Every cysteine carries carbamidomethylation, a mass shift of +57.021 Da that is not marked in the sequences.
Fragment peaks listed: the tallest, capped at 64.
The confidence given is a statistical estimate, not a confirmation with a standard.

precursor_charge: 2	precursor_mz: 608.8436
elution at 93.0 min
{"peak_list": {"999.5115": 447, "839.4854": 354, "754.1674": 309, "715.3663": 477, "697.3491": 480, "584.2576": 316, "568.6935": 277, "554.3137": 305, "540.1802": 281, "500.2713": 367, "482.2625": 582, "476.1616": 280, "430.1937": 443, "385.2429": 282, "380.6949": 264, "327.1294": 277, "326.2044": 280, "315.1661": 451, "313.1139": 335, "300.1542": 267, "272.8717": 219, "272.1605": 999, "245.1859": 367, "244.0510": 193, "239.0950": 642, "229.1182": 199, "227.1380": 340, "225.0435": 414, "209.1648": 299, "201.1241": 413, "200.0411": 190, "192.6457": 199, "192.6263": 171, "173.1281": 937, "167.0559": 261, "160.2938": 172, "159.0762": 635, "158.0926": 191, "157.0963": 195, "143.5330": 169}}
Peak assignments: 245.1859: y2, 159.0762: b2, 272.1605: b3, 385.2429: b4, 500.2713: b5, 715.3663: b8, 482.2625: b5-H2O, 697.3491: b8-H2O, 300.1542: internal IDA, 315.1661: internal ASGV
Matches: {"TGLIDASGVASLL": "99%"}
Mods: none; Share of listed intensity explained: 34%; Bonds covered: 6 of 12; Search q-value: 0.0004; From protein: Heat shock protein 60 (MMYC01_201385, A0A175WCI9); Residues: 533-545; Observed mass: 1215.673 Da; Stretches of unproven order: T1-G2, A6-G8, V9-S11

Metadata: Sample source (organism): Madurella mycetomatis. Recorded for this sample: strain: MM55; material: mycelia; treatment: iron limitation; time: 7 days; medium: iron-deplete yeast nitrogen base with glucose and glutamine, pH 6.5; extract: SDS lysate, FASP tryptic digest. The digesting enzyme was trypsin. Run on Q Exactive, fragmented with HCD.